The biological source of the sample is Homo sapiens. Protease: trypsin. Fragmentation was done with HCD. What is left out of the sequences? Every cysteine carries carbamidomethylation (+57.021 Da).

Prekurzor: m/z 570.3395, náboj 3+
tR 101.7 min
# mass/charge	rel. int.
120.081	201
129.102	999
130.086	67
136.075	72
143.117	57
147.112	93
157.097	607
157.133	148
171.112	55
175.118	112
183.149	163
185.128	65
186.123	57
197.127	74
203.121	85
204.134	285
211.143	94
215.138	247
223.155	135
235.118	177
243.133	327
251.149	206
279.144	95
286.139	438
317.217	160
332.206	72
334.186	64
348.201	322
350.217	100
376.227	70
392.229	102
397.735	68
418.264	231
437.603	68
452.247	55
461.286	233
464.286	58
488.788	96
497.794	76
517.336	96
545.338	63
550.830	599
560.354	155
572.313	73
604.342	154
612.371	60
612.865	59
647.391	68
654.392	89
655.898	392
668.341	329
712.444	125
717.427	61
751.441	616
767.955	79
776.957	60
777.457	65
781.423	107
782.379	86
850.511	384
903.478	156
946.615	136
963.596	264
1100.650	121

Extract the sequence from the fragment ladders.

The precursor, m/z 570.3395 with charge state 3+, has neutral mass 1707.997 Da.

y series, read from the C-terminus, beginning at water plus a proton (19.018):
y1 147.112: +128.094 = K
y2 204.134: +57.022 = G
y3 317.217: +113.083 = L/I
y4 418.264: +101.047 = T
y5 517.336: +99.072 = V
y6 654.392: +137.056 = H
y7 751.441: +97.049 = P
y8 850.511: +99.070 = V
y9 963.596: +113.085 = L/I
y10 1100.650: +137.054 = H
What is left from the last y ion to MH+: 608.35 = a gap that this step does not resolve

b series, read from the N-terminus, beginning at a proton (1.007):
b(n) 157.097: +156.090 = a gap, perhaps R, or G + V
b(n) 286.139: +129.042 = E

The complement of y 1100.650 lies 323.22 from b 286.139: a gap that this step does not resolve

What the steps support is [156.090]E[323.22]HLVPHVTLGK; they leave the rest open. Mass does not tell L from I, so L stands for either.

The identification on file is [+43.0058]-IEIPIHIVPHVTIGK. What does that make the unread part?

The gap of 156.090 is [+43.0058]-I, calculated 156.090.
The gap of 323.22 is IPI, calculated 323.221.
Its calculated mass is 1708.004 Da, and the precursor gives 1707.997.

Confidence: 99%
Ions assigned: 129.10 -> a1+; 751.44 -> y7+; 157.10 -> b1+; 550.83 -> y10++; 286.14 -> b2+; 655.90 -> y12++; 850.51 -> y8+; 243.13 -> int EI; 348.20 -> int PIH; 204.13 -> y2+; 963.60 -> y9+; 215.14 -> int TI; 461.29 -> int IPIH; 418.26 -> y4+; 251.15 -> int IH; 235.12 -> int PH; 183.15 -> int IP-CO; 317.22 -> y3+; 560.35 -> int PIHIV; 223.16 -> int IH-CO; 712.44 -> y13++; 1100.65 -> y10+; 350.22 -> int HIV; 517.34 -> y5+; 211.14 -> int IP; 147.11 -> y1+; 654.39 -> y6+; 767.96 -> y14-H2O++; 197.13 -> int VP; 376.23 -> y7++; 647.39 -> y12-NH3++; 437.60 -> y12+++; 130.09 -> y1-NH3+; 777.46 -> y14++ M+1; 334.19 -> int VPH; 776.96 -> y14++; 143.12 -> int IG-CO; 186.12 -> y2-H2O+; 171.11 -> int IG